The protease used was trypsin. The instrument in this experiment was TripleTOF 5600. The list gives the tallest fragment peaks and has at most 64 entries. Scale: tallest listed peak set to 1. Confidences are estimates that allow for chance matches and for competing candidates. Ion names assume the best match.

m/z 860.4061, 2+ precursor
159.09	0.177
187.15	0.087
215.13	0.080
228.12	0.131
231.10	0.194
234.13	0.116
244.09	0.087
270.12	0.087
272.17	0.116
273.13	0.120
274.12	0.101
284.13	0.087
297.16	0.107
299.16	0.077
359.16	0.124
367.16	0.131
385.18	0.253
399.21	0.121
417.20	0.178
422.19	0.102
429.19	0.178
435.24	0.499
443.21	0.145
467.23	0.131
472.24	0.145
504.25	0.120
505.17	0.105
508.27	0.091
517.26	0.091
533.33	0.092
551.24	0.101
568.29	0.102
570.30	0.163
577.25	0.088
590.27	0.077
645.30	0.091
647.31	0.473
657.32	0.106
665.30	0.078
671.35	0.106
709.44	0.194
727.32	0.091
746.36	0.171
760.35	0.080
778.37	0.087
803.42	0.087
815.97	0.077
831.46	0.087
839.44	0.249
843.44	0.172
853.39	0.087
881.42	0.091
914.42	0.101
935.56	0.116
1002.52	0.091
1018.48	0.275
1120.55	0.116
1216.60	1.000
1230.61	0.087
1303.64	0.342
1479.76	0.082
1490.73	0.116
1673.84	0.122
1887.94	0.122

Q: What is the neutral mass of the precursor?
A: The m/z less the proton mass (1.00728), all multiplied by 2, is 1718.798 Da.

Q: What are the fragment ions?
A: 272.17 y2 +PR; 435.24 y3 +Y; 647.31 y5 +PD; 1018.48 y9; 1216.60 y11 +PT; 1303.64 y12 +S; 231.10 b2 +TE; 472.24 y8-H2O^2

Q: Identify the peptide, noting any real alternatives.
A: TEWSPTGTNVPDYPR [99%]

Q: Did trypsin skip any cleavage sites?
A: None present.

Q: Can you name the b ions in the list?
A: b2.

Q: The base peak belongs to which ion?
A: Assignment for m/z 1216.60: y11, i.e. the last 11 residues (PTGTNVPDYPR), charge 1+.